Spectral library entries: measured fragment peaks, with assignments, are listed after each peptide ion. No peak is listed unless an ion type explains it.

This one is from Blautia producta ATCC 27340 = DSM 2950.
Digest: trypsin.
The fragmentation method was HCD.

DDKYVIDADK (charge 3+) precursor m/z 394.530
129.102:100 [y1-H2O]
130.086:28 [y1-NH3]
136.075:14 [Y immonium]
147.112:41 [y1]
244.129:7 [y2-H2O]
262.139:28 [y2]
333.176:34 [y3]
341.144:9 [b3-H2O]
359.154:16 [b3]
448.202:71 [y4]
494.226:6 [a4]
504.206:24 [b4-H2O]
522.218:41 [b4]
561.284:19 [y5]
593.289:11 [a5]
621.286:37 [b5]
Chance of being right: 99%

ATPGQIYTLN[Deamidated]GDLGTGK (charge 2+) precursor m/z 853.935
101.071:21 [Q immonium]
129.101:28 [y1-H2O]
130.085:10 [y1-NH3]
136.075:25 [Y immonium]
145.096:10 [a2]
147.112:15 [y1]
155.080:16 [b2-H2O]
186.123:10 [y2-H2O]
216.096:10 [GTG internal]
283.138:85 [PGQ internal]
329.180:20 [LGTG internal]
362.200:18 [y4]
396.223:37 [PGQI internal]
475.282:25 [y5]
559.282:10 [PGQIY internal]
647.329:27 [y7]
759.379:18 [y15-NH3++]
762.361:38 [y8]
767.884:58 [y15++]
875.448:33 [y9]
976.481:49 [y10]
1121.543:11 [y11-H2O]
1139.552:100 [y11]
1235.608:11 [y12-NH3]
1252.619:29 [y12]
Chance of being right: 99%

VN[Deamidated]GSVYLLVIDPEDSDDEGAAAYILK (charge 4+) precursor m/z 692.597
102.055:30 [E immonium]
136.075:31 [Y immonium]
147.112:29 [y1]
260.196:43 [y2]
328.186:15 [VID internal]
341.144:20 [b4-H2O]
342.128:49 [b4-NH3]
373.279:20 [y3]
536.343:37 [y4]
544.186:32 [PEDSD internal]
607.380:52 [y5]
621.281:16 [b6]
659.213:43 [PEDSDD internal]
678.415:100 [y6]
716.363:15 [b7-H2O]
734.367:46 [b7]
797.363:51 [y15++]
806.473:90 [y8]
829.448:25 [b8-H2O]
847.450:84 [b8]
935.514:35 [y9]
946.523:39 [b9]
1174.632:14 [b11]
1252.610:18 [y12]
1367.627:23 [y13]
Chance of being right: 95%